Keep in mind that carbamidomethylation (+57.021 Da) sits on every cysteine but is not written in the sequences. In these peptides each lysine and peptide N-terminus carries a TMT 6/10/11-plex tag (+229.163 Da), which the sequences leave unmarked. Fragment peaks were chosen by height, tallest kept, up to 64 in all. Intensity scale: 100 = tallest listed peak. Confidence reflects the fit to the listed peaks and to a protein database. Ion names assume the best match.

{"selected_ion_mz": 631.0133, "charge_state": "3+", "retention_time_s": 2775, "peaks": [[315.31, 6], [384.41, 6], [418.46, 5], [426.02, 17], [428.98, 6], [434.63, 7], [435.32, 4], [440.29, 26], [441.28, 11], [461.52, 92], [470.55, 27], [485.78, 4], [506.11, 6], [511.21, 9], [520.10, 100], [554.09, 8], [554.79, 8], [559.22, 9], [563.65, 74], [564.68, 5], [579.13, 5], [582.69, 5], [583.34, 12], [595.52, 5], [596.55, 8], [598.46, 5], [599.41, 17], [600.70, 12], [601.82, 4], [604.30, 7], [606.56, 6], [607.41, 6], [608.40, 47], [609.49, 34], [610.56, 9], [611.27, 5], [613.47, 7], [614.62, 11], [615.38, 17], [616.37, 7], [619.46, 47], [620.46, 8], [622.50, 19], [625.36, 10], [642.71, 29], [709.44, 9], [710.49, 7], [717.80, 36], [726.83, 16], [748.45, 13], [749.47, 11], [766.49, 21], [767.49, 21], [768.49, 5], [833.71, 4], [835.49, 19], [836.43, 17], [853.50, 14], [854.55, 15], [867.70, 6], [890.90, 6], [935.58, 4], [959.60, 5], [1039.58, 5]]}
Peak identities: {"440.29": "y4", "608.40": "y6", "709.44": "y7", "766.49": "y8", "853.50": "y9", "598.46": "y13^2+", "599.41": "b4", "767.49": "b6", "520.10": "b9^2+", "563.65": "b10^2+", "642.71": "b12^2+", "726.83": "b14^2+", "748.45": "y8-H2O", "835.49": "y9-H2O", "935.58": "y10-NH3", "625.36": "precursor-H2O^3+", "768.49": "b6 iso1"}
Putative peptide: TPGNPATAVSGTPAPPAR, probability 0.99
Modifications: only the fixed ones; Elemental formula: C79[13C]4H136N23[15N]O26; Precursor error: +1.0 ppm; Intensity explained: 43%; Cleavages seen: 8 of 17; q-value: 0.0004

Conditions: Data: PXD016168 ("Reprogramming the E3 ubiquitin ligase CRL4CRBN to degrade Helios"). The biological source of the sample is Homo sapiens. Conditions of this sample: run type: fraction series; strain: Jurkat; material: cells; health: T-cell acute lymphoblastic leukemia cell line; time: 4 hours; tmt channels: vehicle (DMSO) x3, ALV1 1 µM, ALV2 1 µM; fraction: 24. Proteolysis: trypsin. The spectra come from Orbitrap Fusion Lumos, and fragmentation was by CID. Low-resolution MS/MS; allow 0.5 m/z on fragment masses.